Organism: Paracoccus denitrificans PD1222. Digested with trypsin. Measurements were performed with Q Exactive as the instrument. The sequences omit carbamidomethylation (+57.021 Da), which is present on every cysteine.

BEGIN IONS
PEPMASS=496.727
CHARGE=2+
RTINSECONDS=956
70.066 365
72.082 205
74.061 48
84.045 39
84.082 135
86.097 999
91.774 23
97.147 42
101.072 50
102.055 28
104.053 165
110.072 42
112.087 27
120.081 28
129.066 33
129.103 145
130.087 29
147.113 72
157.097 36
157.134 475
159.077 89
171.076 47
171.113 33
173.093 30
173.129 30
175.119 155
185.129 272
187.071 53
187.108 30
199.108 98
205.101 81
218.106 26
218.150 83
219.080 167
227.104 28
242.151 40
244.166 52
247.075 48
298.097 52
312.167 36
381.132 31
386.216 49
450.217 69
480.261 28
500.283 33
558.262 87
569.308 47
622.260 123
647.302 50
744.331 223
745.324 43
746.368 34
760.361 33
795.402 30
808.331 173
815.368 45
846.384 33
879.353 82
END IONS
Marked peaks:
| m/z | ion |
|---|---|
| 86.097 | L/I immonium |
| 157.134 | a2 |
| 185.129 | b2 |
| 744.331 | y8-CH4SO |
| 808.331 | y8 |
| 104.053 | M immonium |
| 175.119 | y1 |
| 622.260 | y6 |
| 159.077 | internal GE-CO |
| 558.262 | y6-CH4SO |
| 879.353 | y9 |
| 450.217 | y4 |
| 187.071 | internal GE |
| 101.072 | internal AG-CO |
| 386.216 | y4-CH4SO |
| 815.368 | y9-CH4SO |
| 242.151 | b3 |
| 84.045 | E-H2O immonium |
| 129.066 | internal AG |
| 102.055 | E immonium |
| 112.087 | R-NH3 immonium |
Ranking:
1. LAGEGDAGM[Oxidation]R - 99%
Modifications: oxidation on M9
Formula: C38H65N13O16S
Theoretical neutral mass: 991.4393 Da
Matched intensity: 58%
Stretches of unproven order: G5-D6, A7-M9